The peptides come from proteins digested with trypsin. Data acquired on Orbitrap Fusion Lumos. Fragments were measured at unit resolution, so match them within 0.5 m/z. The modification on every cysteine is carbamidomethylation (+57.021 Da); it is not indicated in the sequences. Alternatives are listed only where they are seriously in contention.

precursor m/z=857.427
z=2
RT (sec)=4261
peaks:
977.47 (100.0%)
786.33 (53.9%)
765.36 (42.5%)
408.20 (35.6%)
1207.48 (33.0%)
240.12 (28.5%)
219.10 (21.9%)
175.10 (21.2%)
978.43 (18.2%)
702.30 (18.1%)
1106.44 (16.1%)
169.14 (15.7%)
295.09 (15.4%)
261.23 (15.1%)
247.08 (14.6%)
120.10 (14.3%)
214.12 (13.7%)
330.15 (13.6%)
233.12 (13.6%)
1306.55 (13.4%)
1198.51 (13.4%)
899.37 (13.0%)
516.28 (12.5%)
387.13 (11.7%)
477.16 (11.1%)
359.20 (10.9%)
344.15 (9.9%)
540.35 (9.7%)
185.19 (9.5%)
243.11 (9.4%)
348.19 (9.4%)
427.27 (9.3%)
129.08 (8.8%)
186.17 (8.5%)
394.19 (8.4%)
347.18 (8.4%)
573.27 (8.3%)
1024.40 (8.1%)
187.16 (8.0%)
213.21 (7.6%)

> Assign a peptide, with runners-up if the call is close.
IFM(ox)VTEPDGTFITAR (99%)

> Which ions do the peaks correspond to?
ion	m/z
y1	175.10
y3	347.18
y7	765.36
y9	977.47
y10	1106.44
y11	1207.48
y12	1306.55
b2	261.23
b3	408.20
y3-NH3	330.15
b2-H2O	243.11
a2	233.12
immonium F	120.10
y9 13C	978.43

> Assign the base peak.
What appears at m/z 977.47 is y9, namely the last 9 residues (PDGTFITAR), charge 1+.